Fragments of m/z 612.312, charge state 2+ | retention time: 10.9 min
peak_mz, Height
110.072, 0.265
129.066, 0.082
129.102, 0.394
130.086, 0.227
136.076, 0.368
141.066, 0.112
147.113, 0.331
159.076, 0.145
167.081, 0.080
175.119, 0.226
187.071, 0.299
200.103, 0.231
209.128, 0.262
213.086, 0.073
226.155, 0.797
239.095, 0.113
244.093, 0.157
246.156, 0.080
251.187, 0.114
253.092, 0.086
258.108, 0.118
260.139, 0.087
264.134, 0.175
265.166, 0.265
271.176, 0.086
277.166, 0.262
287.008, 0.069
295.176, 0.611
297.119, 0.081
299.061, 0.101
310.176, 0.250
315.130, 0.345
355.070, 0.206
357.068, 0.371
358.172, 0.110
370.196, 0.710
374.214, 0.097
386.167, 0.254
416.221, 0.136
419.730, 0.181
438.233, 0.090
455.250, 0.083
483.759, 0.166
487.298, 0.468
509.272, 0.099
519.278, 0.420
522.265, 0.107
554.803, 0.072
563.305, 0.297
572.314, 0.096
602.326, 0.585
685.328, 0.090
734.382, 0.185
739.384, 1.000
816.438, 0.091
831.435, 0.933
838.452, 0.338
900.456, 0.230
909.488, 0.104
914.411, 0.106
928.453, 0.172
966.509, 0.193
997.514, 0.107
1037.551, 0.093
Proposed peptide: ADAGAVHDLQAR (confidence 0.99)
Elemental formula: C50H82N18O18; Explained intensity: 46%; Bond coverage: 10 of 11; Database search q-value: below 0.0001; Precursor neutral mass: 1222.609 Da; Residues whose order the peaks leave open: A1-D2
Peak identities: 110.072 imm. H; 129.066 internal AG; 159.076 a2; 175.119 y1; 187.071 b2; 200.103 internal QA; 244.093 internal DAG; 246.156 y2; 253.092 internal HD; 258.108 b3; 297.119 b4-18; 315.130 b4; 358.172 a5; 370.196 y6(2+); 374.214 y3; 386.167 b5; 419.730 y7(2+); 455.250 y8(2+); 483.759 y9(2+); 487.298 y4; 519.278 y10(2+); 602.326 y5; 739.384 y6; 838.452 y7; 909.488 y8; 966.509 y9; 1037.551 y10

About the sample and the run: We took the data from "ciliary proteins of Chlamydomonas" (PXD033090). Sampled organism(s): Chlamydomonas reinhardtii. Digested with trypsin. Run on Q Exactive HF, fragmented with HCD.